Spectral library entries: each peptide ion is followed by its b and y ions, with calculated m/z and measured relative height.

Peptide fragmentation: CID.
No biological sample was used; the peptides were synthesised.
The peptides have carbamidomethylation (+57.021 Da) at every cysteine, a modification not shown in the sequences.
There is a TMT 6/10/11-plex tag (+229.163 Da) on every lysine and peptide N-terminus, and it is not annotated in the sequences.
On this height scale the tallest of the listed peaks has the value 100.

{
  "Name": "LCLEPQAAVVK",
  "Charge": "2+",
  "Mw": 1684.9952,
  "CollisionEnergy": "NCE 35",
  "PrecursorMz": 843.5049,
  "ions": [[376.276, 28, "y(1)"], [475.344, 33, "y(2)"], [503.285, 26, "b(2)"], [574.413, 12, "y(3)"], [616.369, 25, "b(3)"], [645.450, 15, "y(4)"], [716.487, 10, "y(5)"], [745.412, 96, "b(4)"], [844.545, 1, "y(6)"], [941.598, 100, "y(7)"], [970.523, 9, "b(6)"], [1041.560, 11, "b(7)"], [1070.641, 15, "y(8)"], [1112.597, 16, "b(8)"], [1183.725, 10, "y(9)"], [1211.666, 19, "b(9)"], [1310.734, 16, "b(10)"], [1343.755, 15, "y(10)"]]
}

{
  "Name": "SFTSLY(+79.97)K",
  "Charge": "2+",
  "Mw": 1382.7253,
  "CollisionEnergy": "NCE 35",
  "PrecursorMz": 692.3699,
  "ions": [[317.202, 4, "b(1)"], [376.276, 14, "y(1)"], [464.271, 5, "b(2)"], [565.318, 6, "b(3)"], [619.305, 6, "y(2)"], [652.350, 100, "b(4)"], [732.389, 4, "y(3)"], [765.434, 2, "b(5)"], [819.422, 9, "y(4)"], [920.469, 6, "y(5)"], [1008.464, 6, "b(6)"], [1067.538, 3, "y(6)"]]
}

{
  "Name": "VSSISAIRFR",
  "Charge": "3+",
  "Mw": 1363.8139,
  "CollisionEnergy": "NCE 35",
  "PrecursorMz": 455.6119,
  "ions": [[175.119, 26, "y(1)"], [239.648, 2, "y(3)^2"], [296.190, 5, "y(4)^2"], [322.187, 27, "y(2)"], [329.239, 13, "b(1)"], [331.708, 10, "y(5)^2"], [375.224, 20, "y(6)^2"], [416.271, 18, "b(2)"], [431.767, 16, "y(7)^2"], [475.283, 23, "y(8)^2"], [478.288, 7, "y(3)"], [503.303, 100, "b(3)"], [518.799, 46, "y(9)^2"], [522.324, 43, "b(8)^2"], [591.373, 10, "y(4)"], [595.858, 43, "b(9)^2"], [616.387, 37, "b(4)"], [662.410, 7, "y(5)"], [703.419, 16, "b(5)"], [749.442, 10, "y(6)"], [774.456, 17, "b(6)"], [862.526, 1, "y(7)"], [887.540, 4, "b(7)"], [1036.590, 1, "y(9)"]]
}

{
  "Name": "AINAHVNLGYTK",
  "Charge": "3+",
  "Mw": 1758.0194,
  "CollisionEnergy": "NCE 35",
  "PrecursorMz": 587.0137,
  "ions": [[368.719, 67, "b(5)^2"], [376.276, 13, "y(1)"], [414.291, 1, "b(2)"], [418.253, 37, "b(6)^2"], [475.274, 100, "b(7)^2"], [477.323, 35, "y(2)"], [512.305, 2, "y(7)^2"], [528.334, 6, "b(3)"], [531.817, 47, "b(8)^2"], [560.327, 54, "b(9)^2"], [599.371, 30, "b(4)"], [640.387, 25, "y(3)"], [641.859, 18, "b(10)^2"], [692.383, 5, "b(11)^2"], [697.408, 71, "y(4)"], [736.430, 15, "b(5)"], [810.492, 16, "y(5)"], [835.499, 4, "b(6)"], [924.535, 31, "y(6)"], [1023.604, 6, "y(7)"]]
}

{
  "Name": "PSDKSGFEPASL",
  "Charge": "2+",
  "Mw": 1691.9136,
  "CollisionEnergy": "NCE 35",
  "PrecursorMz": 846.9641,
  "ions": [[387.224, 6, "y(4)"], [414.255, 2, "b(2)"], [516.266, 6, "y(5)"], [529.282, 36, "b(3)"], [589.335, 21, "b(7)^2"], [640.340, 19, "y(10)^2"], [653.856, 100, "b(8)^2"], [702.382, 24, "b(9)^2"], [737.901, 44, "b(10)^2"], [781.417, 25, "b(11)^2"], [886.540, 3, "b(4)"], [973.572, 2, "b(5)"], [1030.593, 2, "b(6)"], [1164.646, 35, "y(9)"], [1177.662, 9, "b(7)"], [1279.673, 2, "y(10)"], [1306.704, 30, "b(8)"], [1366.705, 1, "y(11)"]]
}

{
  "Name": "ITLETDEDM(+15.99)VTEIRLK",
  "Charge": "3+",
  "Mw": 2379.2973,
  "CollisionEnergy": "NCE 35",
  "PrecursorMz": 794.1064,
  "ions": [[343.254, 33, "b(1)"], [379.776, 67, "y(4)^2"], [617.873, 100, "y(8)^2"], [686.429, 33, "b(4)"], [739.908, 100, "y(10)^2"], [758.545, 100, "y(4)"], [847.945, 33, "y(12)^2"], [902.503, 100, "b(6)"], [988.635, 33, "y(6)"], [1019.532, 100, "y(15)^2"], [1146.573, 100, "b(8)"]]
}

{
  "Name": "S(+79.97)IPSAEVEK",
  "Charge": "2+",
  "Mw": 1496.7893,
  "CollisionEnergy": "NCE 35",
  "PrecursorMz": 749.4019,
  "ions": [[376.276, 12, "y(1)"], [397.169, 11, "b(1)"], [446.253, 3, "y(6)^2"], [494.779, 1, "y(7)^2"], [505.318, 7, "y(2)"], [510.253, 3, "b(2)"], [604.387, 12, "y(3)"], [733.429, 5, "y(4)"], [804.466, 5, "y(5)"], [891.498, 3, "y(6)"], [894.417, 5, "b(6)"], [988.551, 100, "y(7)"], [993.486, 3, "b(7)"], [1101.635, 18, "y(8)"], [1122.528, 7, "b(8)"]]
}

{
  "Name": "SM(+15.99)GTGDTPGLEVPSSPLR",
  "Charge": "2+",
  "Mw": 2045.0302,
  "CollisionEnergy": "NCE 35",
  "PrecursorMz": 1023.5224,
  "ions": [[317.202, 2, "b(1)"], [385.256, 2, "y(3)"], [464.238, 2, "b(2)"], [472.288, 2, "y(4)"], [559.320, 2, "y(5)"], [622.307, 3, "b(4)"], [656.373, 32, "y(6)"], [679.328, 2, "b(5)"], [755.441, 35, "y(7)"], [794.355, 68, "b(6)"], [884.484, 4, "y(8)"], [895.403, 12, "b(7)"], [1049.477, 1, "b(9)"], [1054.589, 10, "y(10)"], [1151.642, 27, "y(11)"], [1162.561, 2, "b(10)"], [1252.690, 100, "y(12)"], [1291.604, 15, "b(11)"], [1367.717, 1, "y(13)"], [1390.672, 15, "b(12)"], [1424.738, 6, "y(14)"], [1525.786, 2, "y(15)"], [1582.807, 2, "y(16)"], [1661.789, 2, "b(15)"], [1729.843, 1, "y(17)"], [1871.926, 2, "b(17)"]]
}

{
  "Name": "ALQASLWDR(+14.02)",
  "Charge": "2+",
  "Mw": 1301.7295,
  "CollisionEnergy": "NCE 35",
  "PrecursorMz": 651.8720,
  "ions": [[189.135, 11, "y(1)"], [301.207, 22, "b(1)"], [302.166, 3, "y(4)^2"], [304.162, 2, "y(2)"], [414.291, 20, "b(2)"], [490.241, 4, "y(3)"], [542.350, 22, "b(3)"], [603.325, 5, "y(4)"], [613.387, 15, "b(4)"], [690.357, 12, "y(5)"], [700.419, 20, "b(5)"], [761.394, 24, "y(6)"], [813.503, 35, "b(6)"], [889.453, 24, "y(7)"], [999.582, 15, "b(7)"], [1002.537, 34, "y(8)"], [1114.609, 100, "b(8)"]]
}